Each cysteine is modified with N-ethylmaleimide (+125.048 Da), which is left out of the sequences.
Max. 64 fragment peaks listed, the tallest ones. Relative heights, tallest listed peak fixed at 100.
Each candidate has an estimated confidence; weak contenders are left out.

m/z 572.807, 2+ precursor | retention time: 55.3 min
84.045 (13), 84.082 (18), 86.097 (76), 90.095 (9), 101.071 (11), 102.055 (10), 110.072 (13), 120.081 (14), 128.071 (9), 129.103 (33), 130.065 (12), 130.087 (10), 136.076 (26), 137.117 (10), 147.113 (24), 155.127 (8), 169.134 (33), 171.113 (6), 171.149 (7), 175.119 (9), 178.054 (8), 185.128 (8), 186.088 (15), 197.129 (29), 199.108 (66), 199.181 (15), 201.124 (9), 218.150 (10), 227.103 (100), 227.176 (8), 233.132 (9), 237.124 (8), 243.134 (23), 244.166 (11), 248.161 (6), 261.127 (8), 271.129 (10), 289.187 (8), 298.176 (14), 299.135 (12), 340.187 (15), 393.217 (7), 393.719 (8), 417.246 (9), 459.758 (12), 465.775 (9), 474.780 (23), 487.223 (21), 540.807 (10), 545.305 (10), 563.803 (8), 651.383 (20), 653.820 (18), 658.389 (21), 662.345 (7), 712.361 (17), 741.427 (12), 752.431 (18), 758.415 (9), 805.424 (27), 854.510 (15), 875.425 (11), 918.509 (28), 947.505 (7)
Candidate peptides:
#1 (+26.02)-AEIM(+15.99)LQQAAK, probability 85%
Mods: an acetaldehyde adduct on the N-terminus and oxidation on M4
Backbone bonds with an ion: 8 of 9
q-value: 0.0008
Stretches of unproven order: A1-E2
Assigned peaks:
84.045 13 imm. E-18
84.082 18 imm. K-17
86.097 76 imm. L/I
90.095 9 none
101.071 11 imm. Q
102.055 10 imm. E
110.072 13 none
120.081 14 none
128.071 9 none
129.103 33 y(1)-18
130.065 12 none
130.087 10 y(1)-17
136.076 26 none
137.117 10 none
147.113 24 y(1)
155.127 8 none
169.134 33 none
171.113 6 none
171.149 7 none
175.119 9 none
178.054 8 none
185.128 8 none
186.088 15 none
197.129 29 none
199.108 66 a(2)
199.181 15 none
201.124 9 y(2)-17
218.150 10 y(2)
227.103 100 b(2)
227.176 8 none
233.132 9 internal-IM(+15.99)-28
237.124 8 none
243.134 23 internal-EI
244.166 11 none
248.161 6 none
261.127 8 internal-IM(+15.99)
271.129 10 none
289.187 8 y(3)
298.176 14 none
299.135 12 none
340.187 15 b(3)
393.217 7 none
393.719 8 none
417.246 9 y(4)
459.758 12 y(8)^2+
465.775 9 none
474.780 23 none
487.223 21 b(4)
540.807 10 precursor-64^2+
545.305 10 y(5)
563.803 8 precursor-18^2+
651.383 20 none
653.820 18 none
658.389 21 y(6)
662.345 7 none
712.361 17 none
741.427 12 y(7)-64
752.431 18 none
758.415 9 none
805.424 27 y(7)
854.510 15 y(8)-64
875.425 11 none
918.509 28 y(8)
947.505 7 none

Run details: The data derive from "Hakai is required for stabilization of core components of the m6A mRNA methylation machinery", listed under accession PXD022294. The sample was sourced from Drosophila melanogaster. Recorded for this sample: strain: S2R+; material: cells; silac mix: Hakai knockdown (heavy) vs lacZ control knockdown (light), forward. Enzymatic digestion was performed using trypsin. Fragmentation: HCD; instrument: Q Exactive Plus.